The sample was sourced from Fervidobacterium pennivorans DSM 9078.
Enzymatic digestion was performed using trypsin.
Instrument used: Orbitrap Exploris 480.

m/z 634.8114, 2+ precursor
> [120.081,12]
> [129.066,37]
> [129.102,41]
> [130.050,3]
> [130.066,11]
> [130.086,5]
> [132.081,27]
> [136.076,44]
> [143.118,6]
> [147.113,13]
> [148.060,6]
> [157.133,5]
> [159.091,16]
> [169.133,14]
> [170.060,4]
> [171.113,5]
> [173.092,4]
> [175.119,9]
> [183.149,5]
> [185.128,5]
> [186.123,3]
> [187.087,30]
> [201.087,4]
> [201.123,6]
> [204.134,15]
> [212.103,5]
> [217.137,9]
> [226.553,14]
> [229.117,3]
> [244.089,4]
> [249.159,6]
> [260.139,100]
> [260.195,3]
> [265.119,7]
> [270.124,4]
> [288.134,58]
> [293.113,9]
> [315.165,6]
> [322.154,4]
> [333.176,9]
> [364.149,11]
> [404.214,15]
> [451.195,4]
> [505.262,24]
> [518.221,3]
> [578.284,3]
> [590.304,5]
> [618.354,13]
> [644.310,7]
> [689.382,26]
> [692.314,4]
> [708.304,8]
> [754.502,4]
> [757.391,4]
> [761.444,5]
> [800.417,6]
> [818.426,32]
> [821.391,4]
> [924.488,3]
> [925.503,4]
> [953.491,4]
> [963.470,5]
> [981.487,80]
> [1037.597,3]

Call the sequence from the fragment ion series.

The precursor's neutral mass is 1267.608 Da, given m/z 634.8114 and charge 2+.

Starting from water plus a proton (19.018), the y series reads from the C-terminus:
y1 147.113: +128.095 = K
y2 204.134: +57.021 = G
y3 333.176: +129.042 = E
y4 404.214: +71.038 = A
y5 505.262: +101.048 = T
y7 689.382: +184.120 = a mass that would fit A + L/I
y8 818.426: +129.044 = E
y9 981.487: +163.061 = Y
The last y ion falls 287.13 short of MH+, which corresponds to a mass that would fit M + R, or T + W

The b series goes from the N-terminus, and its starting value is a proton (1.007):
b2 288.134: +287.127 = a mass that would fit M + R, or T + W
b3 451.195: +163.061 = Y

Partial sequence: (287.127 Da)YE(184.120 Da)TAEGK.

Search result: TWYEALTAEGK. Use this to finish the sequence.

287.127 = TW (calculated 287.127)
184.120 = AL (calculated 184.121)
Total: 1267.608 Da calculated, 1267.608 Da from the precursor.

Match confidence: 0.99
Matched peaks: 147.113 is y1+, 204.134 is y2+, 333.176 is y3+, 404.214 is y4+, 505.262 is y5+, 689.382 is y7+, 818.426 is y8+, 981.487 is y9+, 288.134 is b2+, 451.195 is b3+, 129.102 is y1-H2O+, 130.086 is y1-NH3+, 186.123 is y2-H2O+, 315.165 is y3-H2O+, 800.417 is y8-H2O+, 963.470 is y9-H2O+, 270.124 is b2-H2O+, 260.139 is a2+, 157.133 is internal AL-CO, 173.092 is internal TA, 185.128 is internal AL, 201.087 is internal EA, 265.119 is internal YE-CO, 293.113 is internal YE, 364.149 is internal YEA, 136.076 is imm Y, 159.091 is imm W